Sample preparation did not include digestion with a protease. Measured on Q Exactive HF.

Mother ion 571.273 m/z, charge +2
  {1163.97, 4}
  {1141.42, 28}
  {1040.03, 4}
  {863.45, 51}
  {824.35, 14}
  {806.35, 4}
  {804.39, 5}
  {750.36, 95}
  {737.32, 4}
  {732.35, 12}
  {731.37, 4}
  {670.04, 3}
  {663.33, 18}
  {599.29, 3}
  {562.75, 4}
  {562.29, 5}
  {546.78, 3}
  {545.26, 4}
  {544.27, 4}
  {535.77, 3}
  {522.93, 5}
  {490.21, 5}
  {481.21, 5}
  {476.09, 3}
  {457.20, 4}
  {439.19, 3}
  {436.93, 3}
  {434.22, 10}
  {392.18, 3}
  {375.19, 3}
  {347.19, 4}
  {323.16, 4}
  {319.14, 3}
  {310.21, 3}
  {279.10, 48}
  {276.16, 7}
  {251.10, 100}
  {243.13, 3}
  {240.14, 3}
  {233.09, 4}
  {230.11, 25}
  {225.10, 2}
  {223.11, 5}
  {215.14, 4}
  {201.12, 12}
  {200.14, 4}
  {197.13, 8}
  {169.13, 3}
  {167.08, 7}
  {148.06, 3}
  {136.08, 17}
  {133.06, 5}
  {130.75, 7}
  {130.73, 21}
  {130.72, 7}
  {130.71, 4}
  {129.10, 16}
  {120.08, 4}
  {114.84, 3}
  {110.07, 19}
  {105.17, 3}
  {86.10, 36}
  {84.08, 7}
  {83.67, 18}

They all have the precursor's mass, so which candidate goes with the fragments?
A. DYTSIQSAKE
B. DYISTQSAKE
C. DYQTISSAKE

Candidate B: DYISTQSAKE. Compare the matched b and y ions: 7 for A, 10 for B and 6 for C.

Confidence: almost certain, 99%
Labelled peaks:
- 251.10: a2
- 750.36: y7
- 863.45: y8
- 279.10: b2
- 86.10: imm(L/I)
- 230.11: internal TQ
- 663.33: y6
- 136.08: imm(Y)
- 201.12: internal IS
- 732.35: y7-18
- 434.22: y4
- 84.08: imm(K-17)
- 276.16: y2
- 562.29: y5
- 545.26: y5-17
- 544.27: y5-18
- 323.16: y6-18^2+
- 200.14: internal AK
- 347.19: y3
- 148.06: y1
- 392.18: b3